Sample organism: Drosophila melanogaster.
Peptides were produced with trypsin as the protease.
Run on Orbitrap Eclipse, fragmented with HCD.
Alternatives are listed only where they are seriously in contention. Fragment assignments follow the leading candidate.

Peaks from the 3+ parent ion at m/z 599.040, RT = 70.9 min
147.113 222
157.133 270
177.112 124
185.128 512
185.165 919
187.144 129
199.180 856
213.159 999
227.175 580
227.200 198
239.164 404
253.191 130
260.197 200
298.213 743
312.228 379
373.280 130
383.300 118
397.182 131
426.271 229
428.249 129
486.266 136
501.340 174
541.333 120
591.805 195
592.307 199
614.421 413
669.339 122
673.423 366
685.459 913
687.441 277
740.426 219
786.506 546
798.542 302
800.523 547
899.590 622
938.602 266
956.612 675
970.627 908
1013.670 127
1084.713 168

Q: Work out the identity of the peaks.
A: y_1 at 147.113; y_2 at 260.197; y_3 at 373.280; y_3++ at 187.144; y_4 at 501.340; y_5 at 614.421; y_6 at 685.459; y_7 at 798.542; y_8 at 899.590; y_9 at 956.612; b_2 at 213.159; b_3 at 312.228; b_9 at 740.426; y_9-H2O at 938.602; a_2 at 185.165; int. LA-CO at 157.133; int. LA at 185.128; int. LAIQ at 426.271

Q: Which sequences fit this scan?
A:
  VLVLGGSGGVGTLAIQILK (confidence 99%)
Likely also present: LLAILSLNIVK (2+, m/z 598.90): b_2 at 227.175; b_3 at 298.213; y_6 at 673.423; y_7 at 786.506; y_9 at 970.627